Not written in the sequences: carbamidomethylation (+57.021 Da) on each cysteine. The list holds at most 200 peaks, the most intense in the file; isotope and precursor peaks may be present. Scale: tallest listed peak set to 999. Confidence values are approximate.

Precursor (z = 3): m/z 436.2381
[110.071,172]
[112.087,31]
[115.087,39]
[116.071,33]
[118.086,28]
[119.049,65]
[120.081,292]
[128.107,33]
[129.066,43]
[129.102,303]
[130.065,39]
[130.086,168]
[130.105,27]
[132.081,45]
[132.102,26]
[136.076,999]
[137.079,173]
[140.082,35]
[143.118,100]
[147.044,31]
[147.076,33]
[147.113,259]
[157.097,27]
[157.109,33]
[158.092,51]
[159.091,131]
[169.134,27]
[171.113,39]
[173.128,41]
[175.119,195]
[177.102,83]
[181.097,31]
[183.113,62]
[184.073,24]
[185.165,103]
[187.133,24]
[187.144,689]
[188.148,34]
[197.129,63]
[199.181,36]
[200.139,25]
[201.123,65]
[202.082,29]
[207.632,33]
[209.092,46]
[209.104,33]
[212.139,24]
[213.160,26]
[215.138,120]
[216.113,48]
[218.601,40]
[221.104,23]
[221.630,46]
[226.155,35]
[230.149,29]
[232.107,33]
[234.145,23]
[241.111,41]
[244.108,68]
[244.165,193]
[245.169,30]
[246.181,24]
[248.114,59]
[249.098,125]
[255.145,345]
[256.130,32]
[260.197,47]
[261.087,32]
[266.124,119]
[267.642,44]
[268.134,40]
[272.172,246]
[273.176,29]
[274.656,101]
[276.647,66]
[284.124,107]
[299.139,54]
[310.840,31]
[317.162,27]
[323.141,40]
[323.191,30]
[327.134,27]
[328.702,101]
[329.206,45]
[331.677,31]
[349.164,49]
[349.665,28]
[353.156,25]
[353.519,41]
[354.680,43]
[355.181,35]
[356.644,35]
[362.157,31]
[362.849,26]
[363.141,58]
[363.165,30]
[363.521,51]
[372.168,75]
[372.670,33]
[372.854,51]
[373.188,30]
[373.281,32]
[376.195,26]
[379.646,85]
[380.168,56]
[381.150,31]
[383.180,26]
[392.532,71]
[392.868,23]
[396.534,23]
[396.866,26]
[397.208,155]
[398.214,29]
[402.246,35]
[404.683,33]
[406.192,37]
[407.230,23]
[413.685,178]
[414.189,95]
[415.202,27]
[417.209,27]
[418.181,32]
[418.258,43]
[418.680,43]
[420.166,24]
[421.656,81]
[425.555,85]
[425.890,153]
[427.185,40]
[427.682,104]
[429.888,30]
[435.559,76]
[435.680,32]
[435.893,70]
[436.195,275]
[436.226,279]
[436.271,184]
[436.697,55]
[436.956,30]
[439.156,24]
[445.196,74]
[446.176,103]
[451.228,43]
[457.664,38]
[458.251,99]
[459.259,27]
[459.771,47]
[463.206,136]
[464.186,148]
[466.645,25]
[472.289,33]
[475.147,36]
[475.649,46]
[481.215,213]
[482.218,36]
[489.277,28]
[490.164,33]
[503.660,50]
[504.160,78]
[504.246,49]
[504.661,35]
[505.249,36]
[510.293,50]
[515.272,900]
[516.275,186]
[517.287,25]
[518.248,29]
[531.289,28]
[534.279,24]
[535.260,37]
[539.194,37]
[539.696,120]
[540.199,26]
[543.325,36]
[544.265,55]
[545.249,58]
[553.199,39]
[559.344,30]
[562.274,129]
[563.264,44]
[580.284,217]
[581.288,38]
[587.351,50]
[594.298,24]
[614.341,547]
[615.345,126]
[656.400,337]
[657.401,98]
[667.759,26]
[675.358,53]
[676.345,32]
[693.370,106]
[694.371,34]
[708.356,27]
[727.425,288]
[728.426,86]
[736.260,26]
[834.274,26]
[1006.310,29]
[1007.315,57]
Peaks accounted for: 110.071 = immonium H, 112.087 = immonium R-NH3, 157.109 = y1-H2O, 158.092 = y1-NH3, 159.091 = immonium W, 175.119 = y1, 232.107 = b4-H2O^2, 241.111 = b4^2, 248.114 = b2-H2O, 249.098 = b2-NH3, 255.145 = y2-NH3, 266.124 = b2, 272.172 = y2, 273.176 = y2 iso1, 353.156 = int HNT, 362.157 = b3-H2O, 363.141 = b3-NH3, 380.168 = b3, 458.251 = y3, 459.259 = y3 iso1, 463.206 = b4-H2O, 464.186 = b4-NH3, 481.215 = b4, 482.218 = b4 iso1, 515.272 = y4, 516.275 = y4 iso1, 562.274 = b5-H2O, 580.284 = b5, 581.288 = b5 iso1, 614.341 = y5, 615.345 = y5 iso1, 675.358 = b6-H2O, 676.345 = b6-NH3, 693.370 = b6, 694.371 = b6 iso1, 727.425 = y6, 728.426 = y6 iso1
Top hit: QHNTVLVGWPR, secure
Theoretical neutral mass: 1305.6942 Da; Explained intensity: 32%; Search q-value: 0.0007; Protein: Solute carrier family 12 member 5 (SLC12A5, A8KC65); Protein positions: 820-830; Organism: Bos taurus; Neutral mass: 1305.692 Da; Specificity: one end was not made by the enzyme

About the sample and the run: Sample from Bos taurus. Experimental condition: material: rod outer segment membranes. Proteins were digested with trypsin. The peptide ions were fragmented by HCD; the mass spectrometer was Orbitrap Exploris 480.